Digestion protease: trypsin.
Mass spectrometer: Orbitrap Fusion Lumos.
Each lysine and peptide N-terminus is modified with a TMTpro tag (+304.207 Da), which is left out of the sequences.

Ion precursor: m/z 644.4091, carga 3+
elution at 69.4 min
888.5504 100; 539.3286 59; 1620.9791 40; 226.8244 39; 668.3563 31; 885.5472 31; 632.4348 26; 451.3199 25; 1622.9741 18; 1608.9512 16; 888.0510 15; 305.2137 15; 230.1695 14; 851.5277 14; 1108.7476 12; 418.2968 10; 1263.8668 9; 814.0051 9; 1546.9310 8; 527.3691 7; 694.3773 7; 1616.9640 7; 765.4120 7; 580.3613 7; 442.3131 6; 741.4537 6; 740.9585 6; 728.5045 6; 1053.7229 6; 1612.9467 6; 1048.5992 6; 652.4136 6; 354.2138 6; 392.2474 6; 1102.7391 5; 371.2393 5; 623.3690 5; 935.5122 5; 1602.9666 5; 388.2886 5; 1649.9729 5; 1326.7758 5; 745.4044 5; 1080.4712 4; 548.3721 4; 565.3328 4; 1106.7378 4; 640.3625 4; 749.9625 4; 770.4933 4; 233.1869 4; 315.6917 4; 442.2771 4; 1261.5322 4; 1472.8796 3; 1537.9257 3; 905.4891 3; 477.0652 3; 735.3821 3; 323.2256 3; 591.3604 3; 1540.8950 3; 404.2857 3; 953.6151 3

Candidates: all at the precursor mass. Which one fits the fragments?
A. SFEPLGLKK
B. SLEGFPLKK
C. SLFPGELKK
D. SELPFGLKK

SFEPLGLKK, labeled A.

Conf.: near certain, 99%
Marked peaks: {"whole tag": 305.2137, "b1": 392.2474, "y2(2+)": 442.3131, "y1": 451.3199, "y4(2+)": 527.3691, "y6(2+)": 632.4348, "a3": 640.3625, "b3": 668.3563, "b8(2+)": 740.9585, "b8(2+) isotope": 741.4537, "b4": 765.4120, "y8(2+)": 770.4933, "b6": 935.5122, "b7": 1048.5992, "y4": 1053.7229, "y6": 1263.8668}